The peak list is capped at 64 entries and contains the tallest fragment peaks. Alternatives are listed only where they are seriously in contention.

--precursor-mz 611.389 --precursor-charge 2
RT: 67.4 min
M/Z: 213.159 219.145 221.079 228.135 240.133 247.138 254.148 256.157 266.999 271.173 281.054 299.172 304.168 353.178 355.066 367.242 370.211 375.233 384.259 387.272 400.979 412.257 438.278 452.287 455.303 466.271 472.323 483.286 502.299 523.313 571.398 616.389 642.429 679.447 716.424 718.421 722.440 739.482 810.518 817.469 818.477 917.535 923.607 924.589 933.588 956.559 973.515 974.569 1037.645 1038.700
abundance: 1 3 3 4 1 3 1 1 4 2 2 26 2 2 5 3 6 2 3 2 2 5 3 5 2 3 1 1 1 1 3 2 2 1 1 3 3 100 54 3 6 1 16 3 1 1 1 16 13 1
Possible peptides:
1. ALNIAPAVIALR (confidence 0.99)
Mods: none
Bonds covered: 7 of 11
Neutral mass: 1220.763 Da
Order taken from the database: A1-L2, I9-R12
Peak annotations: 739.482 is y7; 810.518 is y8; 299.172 is b3; 923.607 is y9; 1037.645 is y10; 452.287 is PAVIA internal; 412.257 is b4; 228.135 is LN internal; 571.398 is y5; 384.259 is a4; 466.271 is b5-17; 642.429 is y6; 455.303 is y4-17; 271.173 is a3; 917.535 is b10-17; 240.133 is APA internal; 483.286 is b5; 472.323 is y4; 213.159 is VI internal

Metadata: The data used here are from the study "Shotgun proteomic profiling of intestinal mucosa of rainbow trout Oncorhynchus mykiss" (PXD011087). Organism: Oncorhynchus mykiss. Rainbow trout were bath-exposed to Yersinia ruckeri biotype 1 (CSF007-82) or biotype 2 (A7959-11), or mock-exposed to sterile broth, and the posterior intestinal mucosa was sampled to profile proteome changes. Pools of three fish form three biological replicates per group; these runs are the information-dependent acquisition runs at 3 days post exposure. Experimental condition: material: posterior intestinal mucosa; treatment: Yersinia ruckeri biotype 1 (CSF007-82) bath exposure; time: 3 days post exposure; extract: FASP tryptic digest. The digesting enzyme was trypsin. Measured on TripleTOF 5600.